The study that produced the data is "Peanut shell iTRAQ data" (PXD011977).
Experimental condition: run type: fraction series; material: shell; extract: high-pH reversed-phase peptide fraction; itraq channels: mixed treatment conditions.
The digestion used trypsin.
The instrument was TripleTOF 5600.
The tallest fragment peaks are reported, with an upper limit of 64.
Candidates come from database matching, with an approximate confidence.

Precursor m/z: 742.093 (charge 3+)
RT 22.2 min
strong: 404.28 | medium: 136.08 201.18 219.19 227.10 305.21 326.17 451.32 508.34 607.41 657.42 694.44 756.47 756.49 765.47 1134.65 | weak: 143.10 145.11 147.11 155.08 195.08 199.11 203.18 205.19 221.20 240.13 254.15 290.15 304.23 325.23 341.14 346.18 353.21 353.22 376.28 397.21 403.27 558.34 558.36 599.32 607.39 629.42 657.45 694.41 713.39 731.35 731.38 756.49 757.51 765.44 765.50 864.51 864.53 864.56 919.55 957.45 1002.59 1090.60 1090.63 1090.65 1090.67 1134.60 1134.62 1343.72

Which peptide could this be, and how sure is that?
[iTRAQ8plex]-VPGVVYTNPEVASVGK[iTRAQ8plex] - firm

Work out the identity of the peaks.
451.32,y(1)
508.34,y(2)
607.41,y(3)
694.44,y(4)
765.47,y(5)
864.53,y(6)
1090.63,y(8)
404.28,b(1)
558.36,b(3)
657.42,b(4)
756.49,b(5)
919.55,b(6)
1134.65,b(8)
1002.59,b(7)-H2O
1343.72,b(10)-NH3
376.28,a(1)
155.08,int. PG
199.11,int. PE-CO
227.10,int. PE
254.15,int. PGV
326.17,int. PEV
341.14,int. NPE
397.21,int. PEVA
136.08,immonium Y
305.21,whole tag

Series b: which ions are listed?
b1, b3, b4, b5, b6 and b8.